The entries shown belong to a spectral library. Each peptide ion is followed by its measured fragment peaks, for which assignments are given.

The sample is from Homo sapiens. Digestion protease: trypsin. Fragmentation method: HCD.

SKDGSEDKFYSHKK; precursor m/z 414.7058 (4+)
110.072 / 20 <Imm-H>; 120.081 / 17 <Imm-F>; 125.883 / 3; 125.902 / 4; 125.910 / 2;
125.920 / 3; 125.951 / 3; 125.962 / 3; 125.970 / 5; 125.980 / 4;
125.987 / 3; 125.992 / 5; 126.008 / 2; 127.050 / 3; 129.102 / 100 <y1-H2O>;
130.086 / 5 <y1-NH3>; 133.127 / 3; 136.076 / 20 <Imm-Y>; 137.116 / 4; 145.061 / 8;
147.113 / 8 <y1>; 171.112 / 3; 173.055 / 5; 185.127 / 2; 198.123 / 3 <b2-H2O>;
199.107 / 3 <b2-NH3>; 199.712 / 4; 209.092 / 3; 216.134 / 5 <b2>; 217.081 / 2;
223.155 / 3; 225.098 / 7; 226.118 / 7; 244.129 / 5; 251.149 / 5;
257.197 / 3 <y2-H2O>; 266.160 / 8; 275.207 / 7 <y2>; 283.143 / 4; 297.906 / 3;
320.885 / 7; 331.684 / 2 <y5++>; 337.150 / 2; 338.894 / 4; 344.975 / 27;
353.192 / 5 <SHK internal>; 360.226 / 3; 373.882 / 4; 391.892 / 6; 399.249 / 5;
405.217 / 4 <y6++>; 412.266 / 7 <y3>; 468.888 / 2; 469.264 / 2 <y7++>; 499.298 / 10 <y4>;
516.256 / 4 <YSHK internal>; 526.778 / 2 <y8++>; 578.372 / 7; 582.295 / 3 <y9-H2O++>; 634.816 / 4 <y10++>;
662.361 / 7 <y5>; 663.318 / 6; 691.454 / 3; 809.429 / 7 <y6>
Assignment confidence: 0.99

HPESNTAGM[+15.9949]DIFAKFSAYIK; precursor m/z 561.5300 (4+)
110.072 / 32 <Imm-H>; 120.081 / 20 <Imm-F>; 124.040 / 8; 129.103 / 40 <y1-H2O>; 130.086 / 9 <y1-NH3>;
136.076 / 26 <Imm-Y>; 147.113 / 31 <y1>; 201.123 / 6; 205.064 / 7 <GM[+15.9949] internal>; 227.102 / 5 <PE internal>;
235.119 / 68 <b2>; 260.196 / 21 <y2>; 302.132 / 11; 307.121 / 11; 310.643 / 38;
319.648 / 22; 320.092 / 35 <GM[+15.9949]D internal>; 324.641 / 69 <b6-H2O++>; 333.648 / 12 <b6++>; 346.156 / 53 <b3-H2O>;
364.164 / 8 <b3>; 405.183 / 11; 428.182 / 6; 431.197 / 6; 433.180 / 12 <b4-H2O>;
451.196 / 11 <b4>; 464.269 / 6 <y8++>; 482.261 / 6; 483.916 / 7 <y12+++>; 537.795 / 19 <y9++>;
538.305 / 11; 545.775 / 6; 547.227 / 29 <b5-H2O>; 548.220 / 10; 565.237 / 67 <b5>;
581.329 / 12 <y5>; 594.342 / 24 <y10++>; 622.251 / 8; 630.263 / 27; 648.273 / 61 <b6-H2O>;
651.860 / 32 <y11++>; 666.285 / 81 <b6>; 693.881 / 7; 707.907 / 9; 710.867 / 6;
721.889 / 49 <y13-CH4SO++>; 722.389 / 53 <y13-CH4SO++ isotope>; 725.380 / 9 <y12++>; 728.399 / 31 <y6>; 753.884 / 89 <y13++>;
754.388 / 100 <y13++ isotope>; 755.381 / 9; 757.398 / 10; 789.397 / 19 <y14++>; 789.906 / 32 <y14++ isotope>;
856.482 / 41 <y7>; 927.530 / 37 <y8>; 929.511 / 10; 943.352 / 9; 1074.598 / 43 <y9>;
1123.920 / 8; 1634.722 / 7; 2083.972 / 9; 2241.036 / 10
Assignment confidence: 0.90